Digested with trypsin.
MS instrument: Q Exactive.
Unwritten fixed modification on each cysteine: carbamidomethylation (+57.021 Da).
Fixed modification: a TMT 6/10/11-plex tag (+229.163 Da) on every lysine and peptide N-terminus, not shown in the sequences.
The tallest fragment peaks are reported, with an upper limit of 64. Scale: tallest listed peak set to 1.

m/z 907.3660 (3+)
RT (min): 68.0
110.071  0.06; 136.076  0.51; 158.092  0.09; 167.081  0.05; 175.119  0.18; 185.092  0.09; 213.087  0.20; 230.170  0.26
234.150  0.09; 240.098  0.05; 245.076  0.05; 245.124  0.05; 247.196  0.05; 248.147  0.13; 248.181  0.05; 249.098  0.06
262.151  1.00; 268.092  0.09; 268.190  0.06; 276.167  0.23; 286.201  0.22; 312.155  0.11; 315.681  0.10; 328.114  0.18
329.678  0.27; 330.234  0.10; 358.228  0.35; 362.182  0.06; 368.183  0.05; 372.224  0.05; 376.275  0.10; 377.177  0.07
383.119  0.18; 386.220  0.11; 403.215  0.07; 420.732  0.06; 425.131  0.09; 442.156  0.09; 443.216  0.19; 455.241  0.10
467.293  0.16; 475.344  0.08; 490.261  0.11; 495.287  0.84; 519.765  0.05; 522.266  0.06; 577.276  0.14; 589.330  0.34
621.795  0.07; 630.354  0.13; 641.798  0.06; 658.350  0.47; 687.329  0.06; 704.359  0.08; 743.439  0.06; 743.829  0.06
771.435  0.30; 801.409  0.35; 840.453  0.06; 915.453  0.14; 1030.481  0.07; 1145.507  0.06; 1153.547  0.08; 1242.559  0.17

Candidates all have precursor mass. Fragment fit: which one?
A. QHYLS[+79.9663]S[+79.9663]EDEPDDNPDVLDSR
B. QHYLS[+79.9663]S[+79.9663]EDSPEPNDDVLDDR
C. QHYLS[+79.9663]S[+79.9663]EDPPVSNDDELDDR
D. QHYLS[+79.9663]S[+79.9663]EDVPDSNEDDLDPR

A, QHYLS[+79.9663]S[+79.9663]EDEPDDNPDVLDSR.

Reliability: 90%
Ions assigned: 175.119 = y1; 262.151 = y2; 377.177 = y3; 490.261 = y4; 589.330 = y5; 704.359 = y6; 801.409 = y7; 915.453 = y8; 1030.481 = y9; 1145.507 = y10; 1242.559 = y11; 358.228 = b1; 495.287 = b2; 248.147 = b2^2; 658.350 = b3; 329.678 = b3^2; 771.435 = b4; 386.220 = b4^2; 158.092 = y1-NH3; 245.124 = y2-NH3; 687.329 = y6-NH3; 840.453 = b5-H3PO4; 420.732 = b5-H3PO4^2; 330.234 = a1; 467.293 = a2; 630.354 = a3; 743.439 = a4; 185.092 = int. PD-CO; 213.087 = int. PD; 245.076 = int. ED; 312.155 = int. PDV; 328.114 = int. PDD; 442.156 = int. PDDN; 443.216 = int. DVLD; 110.071 = H immonium; 136.076 = Y immonium; 230.170 = tag ion